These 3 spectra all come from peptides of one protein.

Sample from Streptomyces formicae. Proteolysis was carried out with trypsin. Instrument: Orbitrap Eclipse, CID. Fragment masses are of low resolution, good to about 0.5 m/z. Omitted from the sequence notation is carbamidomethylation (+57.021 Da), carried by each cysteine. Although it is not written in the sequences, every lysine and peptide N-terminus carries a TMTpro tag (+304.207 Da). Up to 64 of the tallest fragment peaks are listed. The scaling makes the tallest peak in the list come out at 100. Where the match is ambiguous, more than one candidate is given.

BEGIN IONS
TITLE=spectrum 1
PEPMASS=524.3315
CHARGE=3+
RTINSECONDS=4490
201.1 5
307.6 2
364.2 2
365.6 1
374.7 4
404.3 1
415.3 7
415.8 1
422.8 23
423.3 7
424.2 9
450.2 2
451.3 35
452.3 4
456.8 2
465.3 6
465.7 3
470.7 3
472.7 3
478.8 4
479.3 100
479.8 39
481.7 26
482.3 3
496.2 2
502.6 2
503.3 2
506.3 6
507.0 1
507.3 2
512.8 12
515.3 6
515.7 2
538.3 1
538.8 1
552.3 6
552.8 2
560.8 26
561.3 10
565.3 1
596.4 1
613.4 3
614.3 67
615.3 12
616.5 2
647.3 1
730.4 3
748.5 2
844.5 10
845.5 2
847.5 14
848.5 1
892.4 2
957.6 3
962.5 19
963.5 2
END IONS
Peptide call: VVLNNLYK
Confidence: 99%
Also possible: none found
Peaks accounted for: 422.8 -> b5++, 451.3 -> y1, 452.3 -> y1 13C, 479.3 -> b6++, 560.8 -> b7++, 614.3 -> y2, 615.3 -> y2 13C, 730.4 -> b4, 844.5 -> b5, 845.5 -> b5 13C, 957.6 -> b6

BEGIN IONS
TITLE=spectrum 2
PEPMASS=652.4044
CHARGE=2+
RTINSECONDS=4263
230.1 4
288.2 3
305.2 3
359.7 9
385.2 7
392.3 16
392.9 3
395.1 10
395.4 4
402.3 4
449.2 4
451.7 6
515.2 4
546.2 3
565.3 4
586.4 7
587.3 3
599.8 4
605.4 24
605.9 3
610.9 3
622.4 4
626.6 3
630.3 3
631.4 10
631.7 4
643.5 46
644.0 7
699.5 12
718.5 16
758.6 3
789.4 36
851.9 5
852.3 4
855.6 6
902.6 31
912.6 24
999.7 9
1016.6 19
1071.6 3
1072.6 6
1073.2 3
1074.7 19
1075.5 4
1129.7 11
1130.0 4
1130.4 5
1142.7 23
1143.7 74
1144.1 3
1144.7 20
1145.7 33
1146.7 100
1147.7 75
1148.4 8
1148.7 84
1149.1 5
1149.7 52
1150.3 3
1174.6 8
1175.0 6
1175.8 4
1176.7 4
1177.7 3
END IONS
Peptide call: SGGVIAINLR
Confidence: 99%
Also possible: none found
Peaks accounted for: 288.2 -> y2, 385.2 -> y3-NH3, 392.3 -> b1, 402.3 -> y3, 449.2 -> b2, 515.2 -> y4, 586.4 -> y5, 605.4 -> b4, 643.5 -> prec-H2O++, 699.5 -> y6, 718.5 -> b5, 789.4 -> b6, 855.6 -> y8, 902.6 -> b7, 912.6 -> y9, 999.7 -> b8-NH3, 1016.6 -> b8, 1129.7 -> b9

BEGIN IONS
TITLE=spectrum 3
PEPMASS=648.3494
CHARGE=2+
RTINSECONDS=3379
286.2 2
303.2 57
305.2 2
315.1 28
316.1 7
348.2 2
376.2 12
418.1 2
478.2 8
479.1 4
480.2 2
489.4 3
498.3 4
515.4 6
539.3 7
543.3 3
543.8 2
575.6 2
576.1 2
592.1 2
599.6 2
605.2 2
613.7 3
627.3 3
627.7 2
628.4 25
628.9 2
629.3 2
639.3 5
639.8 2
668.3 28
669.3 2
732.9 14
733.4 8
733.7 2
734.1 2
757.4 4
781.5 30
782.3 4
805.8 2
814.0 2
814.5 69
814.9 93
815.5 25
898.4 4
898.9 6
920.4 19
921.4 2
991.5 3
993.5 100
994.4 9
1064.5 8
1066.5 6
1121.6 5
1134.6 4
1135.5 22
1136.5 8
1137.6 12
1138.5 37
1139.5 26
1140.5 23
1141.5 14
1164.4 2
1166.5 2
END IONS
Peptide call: AYELPDAGR
Confidence: 99%
Also possible: none found
Peaks accounted for: 286.2 -> y3-NH3, 303.2 -> y3, 315.1 -> y6++, 348.2 -> a1, 376.2 -> b1, 498.3 -> y5-NH3, 515.4 -> y5, 539.3 -> b2, 628.4 -> y6, 639.3 -> prec-H2O++, 668.3 -> b3, 669.3 -> b3 13C, 757.4 -> y7, 781.5 -> b4, 782.3 -> b4 13C, 920.4 -> y8, 921.4 -> y8 13C, 993.5 -> b6, 994.4 -> b6 13C, 1064.5 -> b7, 1121.6 -> b8

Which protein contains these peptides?
DNA gyrase subunit A (gyrA, A0ABY3WC00).

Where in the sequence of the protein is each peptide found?
VVLNNLYK (331-338), AYELPDAGR (586-594), SGGVIAINLR (650-659).

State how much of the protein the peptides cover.
The sequence coverage is 27 of 874 residues, equal to 3%.